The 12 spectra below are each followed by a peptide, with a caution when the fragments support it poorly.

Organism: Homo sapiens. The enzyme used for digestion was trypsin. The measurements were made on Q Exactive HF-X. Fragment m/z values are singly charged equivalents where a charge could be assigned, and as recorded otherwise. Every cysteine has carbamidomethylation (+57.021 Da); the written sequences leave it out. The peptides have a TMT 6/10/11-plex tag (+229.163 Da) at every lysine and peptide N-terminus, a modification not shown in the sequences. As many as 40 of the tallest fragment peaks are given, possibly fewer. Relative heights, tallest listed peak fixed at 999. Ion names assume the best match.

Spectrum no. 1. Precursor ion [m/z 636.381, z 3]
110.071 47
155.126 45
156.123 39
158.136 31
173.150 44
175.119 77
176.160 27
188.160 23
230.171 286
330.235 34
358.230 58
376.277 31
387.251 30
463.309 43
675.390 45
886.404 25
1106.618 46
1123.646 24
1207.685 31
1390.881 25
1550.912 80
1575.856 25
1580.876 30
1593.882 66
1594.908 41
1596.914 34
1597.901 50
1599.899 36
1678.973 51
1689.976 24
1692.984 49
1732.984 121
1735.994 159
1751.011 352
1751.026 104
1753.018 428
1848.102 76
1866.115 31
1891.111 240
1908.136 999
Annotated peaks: {"y1": 175.12, "intact tag": 230.17, "a1": 330.24, "b1": 358.23, "b9": 1732.98}
Shortlist:
1) QCGVVKMNKR | 60%
2) none of these | 40%

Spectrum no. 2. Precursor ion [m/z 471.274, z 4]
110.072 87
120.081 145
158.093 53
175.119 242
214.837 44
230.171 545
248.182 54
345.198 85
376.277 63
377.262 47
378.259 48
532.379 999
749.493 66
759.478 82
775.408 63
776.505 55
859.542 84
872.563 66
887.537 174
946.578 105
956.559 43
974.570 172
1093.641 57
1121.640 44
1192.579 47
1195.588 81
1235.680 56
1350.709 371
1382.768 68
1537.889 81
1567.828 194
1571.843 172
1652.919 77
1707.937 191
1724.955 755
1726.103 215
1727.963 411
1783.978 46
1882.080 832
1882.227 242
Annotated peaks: {"imm(F)": 120.08, "y1-NH3": 158.09, "y1": 175.12, "intact tag": 230.17, "b1": 345.20, "y2": 532.38, "b3": 759.48, "a4": 859.54, "b4": 887.54, "a5": 946.58, "b5-H2O": 956.56, "b5": 974.57, "a6": 1093.64, "b6": 1121.64, "b7": 1235.68, "b8": 1350.71, "y9": 1537.89, "p": 1882.08}
Shortlist:
1) DKGQSFNDKR | 99%

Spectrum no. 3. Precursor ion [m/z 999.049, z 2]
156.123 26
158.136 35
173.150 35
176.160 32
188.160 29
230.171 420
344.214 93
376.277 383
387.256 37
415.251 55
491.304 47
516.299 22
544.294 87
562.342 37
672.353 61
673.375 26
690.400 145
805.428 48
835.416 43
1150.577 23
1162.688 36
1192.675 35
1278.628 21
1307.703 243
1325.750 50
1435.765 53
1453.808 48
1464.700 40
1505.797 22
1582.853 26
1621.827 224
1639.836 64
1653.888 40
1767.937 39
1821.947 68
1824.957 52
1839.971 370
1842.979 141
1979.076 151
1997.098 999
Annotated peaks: {"intact tag": 230.17, "b1": 344.21, "y1": 376.28, "a2": 387.26, "b2": 415.25, "y2": 491.30, "a3": 516.30, "b3": 544.29, "y3": 562.34, "b4": 672.35, "y4-NH3": 673.38, "y4": 690.40, "y5": 805.43, "b5": 835.42, "y6": 1162.69, "b6": 1192.68, "b7": 1307.70, "y7": 1325.75, "b8": 1435.77, "y8": 1453.81, "y9": 1582.85, "b10": 1621.83, "y10": 1653.89, "p": 1997.10}
Shortlist:
1) NAEQYKDQADK | 99%

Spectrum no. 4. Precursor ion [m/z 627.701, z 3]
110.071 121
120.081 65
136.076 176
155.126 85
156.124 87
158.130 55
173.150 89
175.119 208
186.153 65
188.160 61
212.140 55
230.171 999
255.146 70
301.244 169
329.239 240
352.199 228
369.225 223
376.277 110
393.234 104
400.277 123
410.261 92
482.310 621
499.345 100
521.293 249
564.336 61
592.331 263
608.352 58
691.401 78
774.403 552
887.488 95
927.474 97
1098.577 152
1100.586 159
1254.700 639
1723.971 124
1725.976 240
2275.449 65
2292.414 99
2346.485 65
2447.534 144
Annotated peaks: {"intact tag": 230.17, "a1": 301.24, "b1": 329.24, "y1": 376.28}
Shortlist:
1) VISMEKGGNMK | 60%
2) NPLEMQRKGPPR | 15%
3) none of these | 25%
The evidence is split between these peptides.

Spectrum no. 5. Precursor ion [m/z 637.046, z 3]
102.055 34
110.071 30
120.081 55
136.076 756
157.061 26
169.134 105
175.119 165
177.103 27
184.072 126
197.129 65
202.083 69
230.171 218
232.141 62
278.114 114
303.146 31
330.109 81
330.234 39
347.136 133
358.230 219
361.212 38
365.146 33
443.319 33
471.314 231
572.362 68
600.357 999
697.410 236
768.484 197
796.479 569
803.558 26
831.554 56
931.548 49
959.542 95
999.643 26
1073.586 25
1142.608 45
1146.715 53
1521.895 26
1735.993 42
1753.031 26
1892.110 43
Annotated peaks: {"imm(F)": 120.08, "y1": 175.12, "intact tag": 230.17, "b1": 361.21, "a3": 803.56, "b3": 831.55, "b5": 999.64, "b6": 1146.72, "b9": 1521.90}
Shortlist:
1) MLKPAFIFDGRR | 90%

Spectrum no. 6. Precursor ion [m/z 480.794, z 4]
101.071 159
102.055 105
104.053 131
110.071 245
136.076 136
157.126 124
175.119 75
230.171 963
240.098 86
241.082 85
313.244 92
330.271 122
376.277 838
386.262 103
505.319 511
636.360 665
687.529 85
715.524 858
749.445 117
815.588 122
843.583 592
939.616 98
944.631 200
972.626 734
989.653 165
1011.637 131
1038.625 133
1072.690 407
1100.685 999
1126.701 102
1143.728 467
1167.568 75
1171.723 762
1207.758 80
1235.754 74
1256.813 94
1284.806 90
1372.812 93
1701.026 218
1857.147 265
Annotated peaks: {"imm(E)": 102.06, "imm(M)": 104.05, "intact tag": 230.17, "y1": 376.28, "y2": 505.32, "y3": 636.36, "y4": 749.45, "a6": 1143.73, "b6": 1171.72, "a7": 1256.81, "b7": 1284.81}
Shortlist:
1) VEEAKRIMEK | 90%

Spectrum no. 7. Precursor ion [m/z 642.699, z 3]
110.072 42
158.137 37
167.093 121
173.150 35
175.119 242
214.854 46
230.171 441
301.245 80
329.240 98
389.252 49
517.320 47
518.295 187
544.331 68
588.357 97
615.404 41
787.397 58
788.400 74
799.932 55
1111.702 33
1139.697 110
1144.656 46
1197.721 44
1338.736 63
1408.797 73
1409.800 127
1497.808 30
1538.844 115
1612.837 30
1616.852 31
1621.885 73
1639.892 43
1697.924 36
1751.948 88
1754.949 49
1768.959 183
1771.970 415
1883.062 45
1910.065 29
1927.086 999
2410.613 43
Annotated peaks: {"y1": 175.12, "intact tag": 230.17, "a1": 301.25, "b1": 329.24, "b3": 517.32, "b4": 588.36, "y11": 1338.74}
Shortlist:
1) VTSACQALPPVELRR | 90%

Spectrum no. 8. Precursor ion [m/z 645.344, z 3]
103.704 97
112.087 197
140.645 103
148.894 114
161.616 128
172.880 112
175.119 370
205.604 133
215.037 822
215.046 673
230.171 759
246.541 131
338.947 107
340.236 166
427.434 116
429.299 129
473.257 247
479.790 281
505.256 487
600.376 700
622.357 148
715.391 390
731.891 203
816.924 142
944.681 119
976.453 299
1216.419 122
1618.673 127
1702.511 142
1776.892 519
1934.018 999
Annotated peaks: {"imm(R-NH3)": 112.09, "y1": 175.12, "intact tag": 230.17, "b3": 473.26, "b5 2+": 479.79, "y4": 505.26, "b8 2+": 622.36, "b10 2+": 715.39, "y9": 976.45, "p": 1934.02}
Shortlist:
1) GADQKPTSADCAVR | 90%

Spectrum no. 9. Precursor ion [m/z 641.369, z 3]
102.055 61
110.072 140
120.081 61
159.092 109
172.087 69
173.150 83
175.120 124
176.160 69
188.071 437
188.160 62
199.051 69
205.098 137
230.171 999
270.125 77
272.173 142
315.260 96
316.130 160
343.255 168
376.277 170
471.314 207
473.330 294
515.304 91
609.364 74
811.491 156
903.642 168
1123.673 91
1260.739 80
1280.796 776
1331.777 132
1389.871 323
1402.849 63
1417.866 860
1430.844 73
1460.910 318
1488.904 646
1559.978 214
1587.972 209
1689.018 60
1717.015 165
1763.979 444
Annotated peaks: {"imm(E)": 102.06, "imm(H)": 110.07, "imm(F)": 120.08, "intact tag": 230.17, "y1": 376.28}
Shortlist:
1) ACPEKHFAFK | 60%
2) none of these | 40%

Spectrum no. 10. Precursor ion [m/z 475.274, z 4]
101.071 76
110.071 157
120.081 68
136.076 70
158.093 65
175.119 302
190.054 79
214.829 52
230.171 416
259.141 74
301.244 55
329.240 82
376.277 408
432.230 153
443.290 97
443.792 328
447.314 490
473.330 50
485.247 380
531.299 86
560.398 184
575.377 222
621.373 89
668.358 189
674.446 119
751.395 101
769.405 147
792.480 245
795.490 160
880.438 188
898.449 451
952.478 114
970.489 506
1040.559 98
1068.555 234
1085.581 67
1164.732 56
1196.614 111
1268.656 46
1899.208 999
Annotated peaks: {"imm(Q)": 101.07, "imm(H)": 110.07, "intact tag": 230.17, "y1": 376.28, "b2": 432.23, "y2": 447.31, "b7 2+": 485.25, "b3": 531.30, "y3": 560.40, "b4": 668.36, "b5-H2O": 751.40, "b5": 769.41, "b6-H2O": 880.44, "b6": 898.45, "a8": 1040.56, "b8": 1068.56, "b9": 1196.61}
Shortlist:
1) SDVHTEAVQAALAK | 99%

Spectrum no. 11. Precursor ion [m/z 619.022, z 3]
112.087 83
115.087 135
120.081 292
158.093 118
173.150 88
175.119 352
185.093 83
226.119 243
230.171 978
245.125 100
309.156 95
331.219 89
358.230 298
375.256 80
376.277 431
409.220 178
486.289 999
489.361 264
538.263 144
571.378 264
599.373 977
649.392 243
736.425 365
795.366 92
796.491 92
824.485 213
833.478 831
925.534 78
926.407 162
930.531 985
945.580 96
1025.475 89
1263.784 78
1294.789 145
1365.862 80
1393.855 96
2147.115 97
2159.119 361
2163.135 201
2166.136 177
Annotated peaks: {"int PS": 185.09, "int PQ": 226.12, "intact tag": 230.17, "b1": 358.23, "y1": 376.28, "b2": 486.29, "y2": 489.36, "a3": 571.38, "b3": 599.37, "y3": 649.39, "y4": 736.43, "a5": 796.49, "b5": 824.49, "y5": 833.48, "b6": 925.53, "y6": 930.53}
Shortlist:
1) QQLPQTPPSCLK | 99%

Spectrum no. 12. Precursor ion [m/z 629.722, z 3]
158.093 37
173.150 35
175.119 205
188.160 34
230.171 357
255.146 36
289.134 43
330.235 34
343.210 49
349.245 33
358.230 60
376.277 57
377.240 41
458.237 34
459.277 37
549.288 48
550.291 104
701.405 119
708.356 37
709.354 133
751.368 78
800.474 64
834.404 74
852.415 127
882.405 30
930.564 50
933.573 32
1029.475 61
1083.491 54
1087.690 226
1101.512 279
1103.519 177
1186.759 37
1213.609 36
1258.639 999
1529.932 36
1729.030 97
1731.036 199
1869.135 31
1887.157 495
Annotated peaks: {"intact tag": 230.17, "a1": 330.24, "b1": 358.23, "y1": 376.28, "b2": 459.28, "b4": 701.41, "b5": 800.47, "y5": 1087.69, "y6": 1186.76, "y9": 1529.93, "p": 1887.16}
Shortlist:
1) QTLEVPQKEK | 90%